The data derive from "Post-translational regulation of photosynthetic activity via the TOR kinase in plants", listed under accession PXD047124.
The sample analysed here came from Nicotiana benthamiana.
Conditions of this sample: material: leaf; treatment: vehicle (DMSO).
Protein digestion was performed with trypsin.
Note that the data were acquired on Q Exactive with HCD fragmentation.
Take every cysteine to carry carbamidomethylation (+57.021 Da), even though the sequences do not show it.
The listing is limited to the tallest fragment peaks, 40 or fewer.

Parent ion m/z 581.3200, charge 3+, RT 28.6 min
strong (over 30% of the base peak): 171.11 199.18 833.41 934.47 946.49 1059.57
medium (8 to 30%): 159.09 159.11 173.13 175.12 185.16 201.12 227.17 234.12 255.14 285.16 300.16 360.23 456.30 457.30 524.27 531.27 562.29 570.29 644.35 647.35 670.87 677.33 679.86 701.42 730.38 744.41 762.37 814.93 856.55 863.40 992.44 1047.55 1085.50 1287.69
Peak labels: 647.35: y5 | 762.37: y6 +D | 833.41: y7 +A | 946.49: y8 +I | 1059.57: y9 +I | 1287.69: y11 +DI | 644.35: y11++ | 679.86: y12++ +A | 814.93: y15++ +GNV | 171.11: b2 +IG | 285.16: b3 +N | 570.29: b6 +VAD | 300.16: int(ADI)
Peptide call: IGNVADIIIADQSERK
Reliability: secure, 99%
PTMs: none; Elemental formula: C74H128N22O26; Explained intensity: 38%; Cleavages seen: 11 of 15; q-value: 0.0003; Measured neutral mass: 1740.938 Da; Stretches of unproven order: Q12-K16